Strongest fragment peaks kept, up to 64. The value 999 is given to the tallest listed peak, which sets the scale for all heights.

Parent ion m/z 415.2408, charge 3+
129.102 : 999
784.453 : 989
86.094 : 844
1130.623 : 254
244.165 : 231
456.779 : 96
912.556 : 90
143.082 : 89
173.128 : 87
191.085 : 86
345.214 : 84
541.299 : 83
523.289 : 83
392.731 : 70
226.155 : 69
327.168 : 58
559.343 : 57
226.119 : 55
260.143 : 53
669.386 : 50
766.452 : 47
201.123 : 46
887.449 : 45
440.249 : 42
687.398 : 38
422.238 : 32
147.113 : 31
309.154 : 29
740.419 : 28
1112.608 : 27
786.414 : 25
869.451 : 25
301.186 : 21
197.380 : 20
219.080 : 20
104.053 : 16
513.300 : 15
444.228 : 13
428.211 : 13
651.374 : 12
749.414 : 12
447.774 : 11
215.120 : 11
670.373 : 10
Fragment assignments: 147.11 is y1 | 244.17 is y2 | 345.21 is y3 | 559.34 is y5 | 687.40 is y6 | 784.45 is y7 | 392.73 is y7(2+) | 912.56 is y8 | 456.78 is y8(2+) | 1130.62 is y10 | 201.12 is b2 | 786.41 is b7 | 129.10 is y1-18 | 226.16 is y2-18 | 669.39 is y6-18 | 670.37 is y6-17 | 766.45 is y7-18 | 447.77 is y8-18(2+) | 1112.61 is y10-18 | 173.13 is a2 | 191.09 is int(SM-28) | 219.08 is int(SM) | 226.12 is int(PQ) | 260.14 is int(MK) | 309.15 is int(PQT-18) | 327.17 is int(PQT) | 440.25 is int(PQTI) | 444.23 is int(SMKP) | 541.30 is int(PQTIT) | 104.05 is imm(M)
Potential peptides:
* ISMKPQTITPK (almost certain)
Mods: none
Formula: C55H98N14O16S
Monoisotopic mass: 1242.7006 Da
Precursor mass error: -0.0 ppm
Explained intensity: 75%
Cleavages seen: 10 of 10
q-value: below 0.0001
Order taken from the database: none

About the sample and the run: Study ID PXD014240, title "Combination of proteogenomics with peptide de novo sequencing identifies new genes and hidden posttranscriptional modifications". The sample was sourced from Sordaria macrospora. Conditions of this sample: strain: R19027 (wild type); genotype: wild type; genome: PRJNA391581; material: mycelium; time: 7 days; medium: BMM liquid medium; method: trypsin digestion, pH 8. The digesting enzyme was trypsin.